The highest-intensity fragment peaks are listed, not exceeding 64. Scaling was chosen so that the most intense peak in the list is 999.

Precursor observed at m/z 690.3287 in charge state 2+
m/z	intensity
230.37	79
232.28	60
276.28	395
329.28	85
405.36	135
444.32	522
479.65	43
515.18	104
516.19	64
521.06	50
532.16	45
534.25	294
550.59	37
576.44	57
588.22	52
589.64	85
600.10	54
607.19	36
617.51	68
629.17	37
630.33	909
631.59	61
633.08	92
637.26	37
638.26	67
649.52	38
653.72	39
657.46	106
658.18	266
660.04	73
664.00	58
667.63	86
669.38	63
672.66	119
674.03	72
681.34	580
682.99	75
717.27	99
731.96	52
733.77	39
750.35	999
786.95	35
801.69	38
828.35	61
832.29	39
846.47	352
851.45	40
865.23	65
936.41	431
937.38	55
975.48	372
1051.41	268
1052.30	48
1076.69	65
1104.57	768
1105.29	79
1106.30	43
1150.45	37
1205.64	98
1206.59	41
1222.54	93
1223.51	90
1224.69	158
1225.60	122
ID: [+229.1629]-VDADSEEETR (prob. 99%)
Chemical formula: C52[13C]4H91N14[15N]O25 | Mass error: +1.0 ppm | Matched intensity: 69% | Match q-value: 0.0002 | Neutral mass: 1378.643 Da | Residues the ladder does not order: none
Ions assigned: 276.28 -> y2, 329.28 -> b1, 405.36 -> y3, 444.32 -> b2, 515.18 -> b3, 534.25 -> y4, 630.33 -> b4, 681.34 -> precursor-H2O++, 717.27 -> b5, 750.35 -> y6, 828.35 -> b6-H2O, 846.47 -> b6, 936.41 -> y8, 937.38 -> y8 13C, 975.48 -> b7, 1051.41 -> y9, 1052.30 -> y9 13C, 1104.57 -> b8, 1205.64 -> b9, 1206.59 -> b9 13C

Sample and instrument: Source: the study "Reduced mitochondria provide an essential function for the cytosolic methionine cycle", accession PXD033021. This one is from Paratrimastix pyriformis. Sample details: material: cells; tmt channels: differential centrifugation subcellular fractions (LOPIT). The sample was digested using trypsin. The peptide ions were fragmented by CID; the mass spectrometer was Orbitrap Fusion. MS2 resolution: low (0.5 m/z tolerance).